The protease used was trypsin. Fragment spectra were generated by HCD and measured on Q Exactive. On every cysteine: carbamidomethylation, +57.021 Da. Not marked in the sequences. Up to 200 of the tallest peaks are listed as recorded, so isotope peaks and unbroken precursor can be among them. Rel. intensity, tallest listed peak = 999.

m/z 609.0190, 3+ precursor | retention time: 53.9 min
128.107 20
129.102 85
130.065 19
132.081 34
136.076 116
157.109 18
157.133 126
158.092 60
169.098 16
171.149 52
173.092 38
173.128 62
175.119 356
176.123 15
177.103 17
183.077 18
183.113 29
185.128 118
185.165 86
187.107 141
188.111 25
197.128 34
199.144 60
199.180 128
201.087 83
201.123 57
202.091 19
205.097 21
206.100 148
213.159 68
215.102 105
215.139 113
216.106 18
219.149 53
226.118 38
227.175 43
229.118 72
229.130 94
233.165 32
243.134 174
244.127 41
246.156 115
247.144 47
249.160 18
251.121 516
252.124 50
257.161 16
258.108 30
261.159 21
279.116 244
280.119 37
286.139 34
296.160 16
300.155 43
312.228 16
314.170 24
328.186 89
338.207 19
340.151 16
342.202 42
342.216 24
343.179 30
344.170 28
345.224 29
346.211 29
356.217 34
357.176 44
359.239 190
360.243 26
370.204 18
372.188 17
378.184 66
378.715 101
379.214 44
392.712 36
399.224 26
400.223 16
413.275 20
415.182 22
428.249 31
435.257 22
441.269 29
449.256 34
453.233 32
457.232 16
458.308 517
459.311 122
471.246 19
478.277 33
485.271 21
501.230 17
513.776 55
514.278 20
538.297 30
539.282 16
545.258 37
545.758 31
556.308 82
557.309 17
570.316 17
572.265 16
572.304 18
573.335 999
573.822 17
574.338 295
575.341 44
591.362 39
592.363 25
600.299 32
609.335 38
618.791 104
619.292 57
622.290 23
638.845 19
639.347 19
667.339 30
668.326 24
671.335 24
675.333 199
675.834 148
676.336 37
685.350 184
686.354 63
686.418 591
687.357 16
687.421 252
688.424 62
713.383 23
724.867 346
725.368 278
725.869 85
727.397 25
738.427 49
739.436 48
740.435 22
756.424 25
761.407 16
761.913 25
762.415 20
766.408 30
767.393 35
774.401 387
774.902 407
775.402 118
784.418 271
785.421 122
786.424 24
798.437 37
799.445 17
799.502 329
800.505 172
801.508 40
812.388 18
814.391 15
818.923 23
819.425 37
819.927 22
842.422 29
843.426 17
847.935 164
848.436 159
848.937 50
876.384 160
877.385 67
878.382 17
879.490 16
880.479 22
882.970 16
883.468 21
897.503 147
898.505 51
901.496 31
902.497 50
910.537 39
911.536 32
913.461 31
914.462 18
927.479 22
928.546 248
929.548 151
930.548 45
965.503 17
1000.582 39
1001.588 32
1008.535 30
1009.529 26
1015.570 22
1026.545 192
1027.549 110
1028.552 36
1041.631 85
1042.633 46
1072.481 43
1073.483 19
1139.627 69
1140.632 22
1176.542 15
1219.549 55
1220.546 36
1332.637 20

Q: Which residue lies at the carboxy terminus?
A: Residue: arginine (R).

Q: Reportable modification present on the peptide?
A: No modification to report.

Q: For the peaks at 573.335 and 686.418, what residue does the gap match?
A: A residue mass of 113.084, that of leucine or isoleucine (L/I), matches the observed gap of 113.083.

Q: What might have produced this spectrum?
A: {"LADKQEVLELIDVIAR": 0.99}

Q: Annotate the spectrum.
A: y5 at 573.335; y6 at 686.418; y4 at 458.308; y1 at 175.119; y7 at 799.502; y5 isotope at 574.338; b7 at 784.418; y6 isotope at 687.421; y8 at 928.546; b9 at 1026.545; y3 at 359.239; b6 at 685.350; int(LE) at 243.134; y7 isotope at 800.505; y8 isotope at 929.548; b8 at 897.503; int(DV-CO) at 187.107; int(LI-CO) at 199.180; a2 at 157.133; b7 isotope at 785.421; y4 isotope at 459.311; b2 at 185.128; y2 at 246.156; int(LE-CO) at 215.139; b9 isotope at 1027.549; int(DV) at 215.102; y2-NH3 at 229.130; int(IDV) at 328.186; int(VL-CO) at 185.165; y9 at 1041.631; b5 at 556.308; int(EV) at 229.118; b10 at 1139.627; int(VL) at 213.159; b6 isotope at 686.354; y6 2nd isotope at 688.424; y1-NH3 at 158.092; int(EV-CO) at 201.123; b9²⁺ at 513.776; b8 isotope at 898.505; y9 isotope at 1042.633; y8 2nd isotope at 930.548; int(QEV) at 357.176; y5 2nd isotope at 575.341; int(LI) at 227.175; b3 at 300.155; int(EVL) at 342.202; int(DK) at 244.127; y7 2nd isotope at 801.508; y8-H2O at 910.537; b7²⁺ at 392.712; b9 2nd isotope at 1028.552; b7-NH3 at 767.393; b8²⁺ at 449.256; int(LEL) at 356.217; y8-H2O isotope at 911.536; b4 at 428.249; b6-H2O at 667.339; b7-H2O at 766.408; int(QE) at 258.108; b6²⁺ at 343.179; b5-H2O at 538.297; b9-H2O at 1008.535; int(LIDV) at 441.269; int(DVIA) at 399.224; y3 isotope at 360.243; b9-H2O isotope at 1009.529; int(DV-CO) isotope at 188.111; a7 at 756.424; y3-NH3 at 342.216; b7 2nd isotope at 786.424; b6-NH3 at 668.326; b10 isotope at 1140.632; b8-NH3 at 880.479; int(KQEV) at 485.271; b9²⁺ isotope at 514.278; int(LEL-H2O) at 338.207; int(EVLE) at 471.246; y1-H2O at 157.109; int(DV) isotope at 216.106; int(DKQE) at 501.230; int(DKQ) at 372.188; b10²⁺ at 570.316; b5 isotope at 557.309; b6 2nd isotope at 687.357; int(KQ) at 257.161; b8-H2O at 879.490; b5-NH3 at 539.282; y1 isotope at 176.123